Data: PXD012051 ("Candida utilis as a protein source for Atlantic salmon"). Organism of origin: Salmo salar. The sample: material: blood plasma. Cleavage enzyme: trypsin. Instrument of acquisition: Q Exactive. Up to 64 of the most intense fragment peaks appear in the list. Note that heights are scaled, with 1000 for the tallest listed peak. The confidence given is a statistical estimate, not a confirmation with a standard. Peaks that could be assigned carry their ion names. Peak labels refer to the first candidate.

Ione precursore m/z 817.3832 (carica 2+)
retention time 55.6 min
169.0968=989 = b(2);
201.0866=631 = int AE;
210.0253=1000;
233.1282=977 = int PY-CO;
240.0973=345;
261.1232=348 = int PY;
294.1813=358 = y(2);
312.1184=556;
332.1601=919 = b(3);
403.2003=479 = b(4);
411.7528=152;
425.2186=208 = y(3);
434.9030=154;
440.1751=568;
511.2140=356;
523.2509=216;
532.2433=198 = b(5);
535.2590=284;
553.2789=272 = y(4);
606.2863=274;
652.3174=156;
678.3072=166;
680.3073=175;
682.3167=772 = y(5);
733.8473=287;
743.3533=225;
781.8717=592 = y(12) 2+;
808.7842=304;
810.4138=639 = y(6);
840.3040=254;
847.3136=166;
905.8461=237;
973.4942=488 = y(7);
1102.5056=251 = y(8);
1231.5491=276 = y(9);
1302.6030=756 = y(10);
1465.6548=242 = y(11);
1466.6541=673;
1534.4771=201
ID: APYAEEYKEQMFK - very high
Modifications: none; Molecular formula: C75H108N16O23S; Monoisotopic mass: 1632.7494 Da; Mass error: +1.5 ppm; Explained intensity: 58%; Backbone bonds with an ion: 11 of 12; Measured neutral mass: 1632.752 Da; Order not shown by the fragments: F12-K13